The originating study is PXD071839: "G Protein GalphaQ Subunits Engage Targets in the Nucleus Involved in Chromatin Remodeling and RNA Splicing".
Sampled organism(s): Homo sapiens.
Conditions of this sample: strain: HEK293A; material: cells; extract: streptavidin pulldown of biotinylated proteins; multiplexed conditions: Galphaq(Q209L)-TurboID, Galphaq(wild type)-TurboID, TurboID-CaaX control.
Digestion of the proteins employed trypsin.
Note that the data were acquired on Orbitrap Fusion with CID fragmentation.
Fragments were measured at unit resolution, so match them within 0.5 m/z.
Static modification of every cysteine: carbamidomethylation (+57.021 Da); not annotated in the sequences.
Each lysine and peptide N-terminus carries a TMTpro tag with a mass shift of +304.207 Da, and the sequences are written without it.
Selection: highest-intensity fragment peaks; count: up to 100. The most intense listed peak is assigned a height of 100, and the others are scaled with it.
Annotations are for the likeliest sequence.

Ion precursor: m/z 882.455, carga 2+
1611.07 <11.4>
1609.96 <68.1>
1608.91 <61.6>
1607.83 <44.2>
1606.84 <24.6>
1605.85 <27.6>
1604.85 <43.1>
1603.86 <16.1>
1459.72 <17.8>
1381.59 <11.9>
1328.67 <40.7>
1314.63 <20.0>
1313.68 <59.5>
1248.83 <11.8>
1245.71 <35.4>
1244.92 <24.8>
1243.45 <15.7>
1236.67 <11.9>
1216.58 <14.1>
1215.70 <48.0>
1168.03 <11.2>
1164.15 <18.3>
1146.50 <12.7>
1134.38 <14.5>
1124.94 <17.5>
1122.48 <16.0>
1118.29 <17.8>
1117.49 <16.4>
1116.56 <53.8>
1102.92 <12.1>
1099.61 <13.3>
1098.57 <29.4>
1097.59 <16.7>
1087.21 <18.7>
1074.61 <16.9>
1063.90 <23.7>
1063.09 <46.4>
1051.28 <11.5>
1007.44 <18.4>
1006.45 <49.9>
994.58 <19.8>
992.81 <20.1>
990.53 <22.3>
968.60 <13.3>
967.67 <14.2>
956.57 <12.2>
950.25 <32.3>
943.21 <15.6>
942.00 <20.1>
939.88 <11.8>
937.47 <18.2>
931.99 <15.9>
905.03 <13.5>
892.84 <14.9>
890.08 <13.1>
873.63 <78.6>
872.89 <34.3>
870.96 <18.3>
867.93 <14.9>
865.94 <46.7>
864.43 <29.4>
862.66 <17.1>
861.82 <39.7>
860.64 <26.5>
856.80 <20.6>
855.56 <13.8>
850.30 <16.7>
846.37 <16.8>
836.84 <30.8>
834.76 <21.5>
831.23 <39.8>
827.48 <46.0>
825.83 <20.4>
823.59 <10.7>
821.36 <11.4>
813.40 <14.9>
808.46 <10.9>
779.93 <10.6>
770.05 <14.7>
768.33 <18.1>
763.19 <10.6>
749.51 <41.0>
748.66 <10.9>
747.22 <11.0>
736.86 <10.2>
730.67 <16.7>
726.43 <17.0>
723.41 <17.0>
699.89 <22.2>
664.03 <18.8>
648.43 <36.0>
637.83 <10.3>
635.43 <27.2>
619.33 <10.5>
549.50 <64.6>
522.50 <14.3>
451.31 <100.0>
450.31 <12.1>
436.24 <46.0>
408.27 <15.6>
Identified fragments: 451.31 y_1 | 726.43 y_3 | 827.48 y_4 | 956.57 y_5 | 1116.56 y_6 | 1215.70 y_7 | 1328.67 y_8 | 436.24 b_1 | 549.50 b_2 | 648.43 b_3 | 808.46 b_4 | 937.47 b_5 | 1313.68 b_8 | 1098.57 y_6-H2O | 408.27 a_1 | 873.63 prec-H2O^2 | 1099.61 y_6-H2O iso1 | 1117.49 y_6 iso1 | 1216.58 y_7 iso1 | 1314.63 b_8 iso1
Top hit: MLVCETCDK (prob. 0.99)
Calculated monoisotopic mass: 1762.8913 Da | Bond coverage: 7 of 8 | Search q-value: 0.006 | Source protein: Histone-lysine N-methyltransferase 2D (KMT2D, O14686) | Precursor neutral mass: 1762.895 Da | Order not shown by the fragments: C7-D8